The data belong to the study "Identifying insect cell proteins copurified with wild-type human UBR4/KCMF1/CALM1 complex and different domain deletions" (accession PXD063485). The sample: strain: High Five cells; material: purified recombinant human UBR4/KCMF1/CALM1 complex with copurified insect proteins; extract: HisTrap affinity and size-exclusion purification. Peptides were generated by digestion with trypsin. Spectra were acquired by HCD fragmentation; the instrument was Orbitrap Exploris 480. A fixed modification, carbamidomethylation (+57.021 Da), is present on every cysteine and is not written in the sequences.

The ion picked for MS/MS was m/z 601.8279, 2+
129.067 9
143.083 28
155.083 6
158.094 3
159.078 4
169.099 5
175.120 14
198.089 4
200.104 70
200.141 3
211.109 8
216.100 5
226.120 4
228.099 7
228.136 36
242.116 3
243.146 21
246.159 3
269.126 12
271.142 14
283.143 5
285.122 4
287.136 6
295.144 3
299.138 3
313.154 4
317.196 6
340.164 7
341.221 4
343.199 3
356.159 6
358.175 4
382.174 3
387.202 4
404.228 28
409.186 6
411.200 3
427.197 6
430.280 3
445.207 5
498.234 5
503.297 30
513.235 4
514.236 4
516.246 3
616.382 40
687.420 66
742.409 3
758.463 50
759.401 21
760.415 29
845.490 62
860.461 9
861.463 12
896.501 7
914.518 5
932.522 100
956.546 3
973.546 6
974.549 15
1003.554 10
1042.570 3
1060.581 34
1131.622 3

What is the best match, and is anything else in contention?
AAGASSAALVSAAR
Confidence in the match: 99%

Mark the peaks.
129.067: internal-AG
143.083: b2
158.094: y1-NH3
159.078: internal-AS
175.120: y1
198.089: internal-GAS-H2O
200.104: b3
216.100: internal-GAS
243.146: a4
246.159: y2
271.142: b4
287.136: internal-AGAS
317.196: y3
340.164: b5-H2O
343.199: internal-SAAL
358.175: b5
387.202: y4-NH3
404.228: y4
427.197: b6-H2O
445.207: b6
498.234: b7-H2O
503.297: y5
516.246: b7
616.382: y6
687.420: y7
758.463: y8
845.490: y9
914.518: y10-H2O
932.522: y10
1003.554: y11
1042.570: y12-H2O
1060.581: y12
1131.622: y13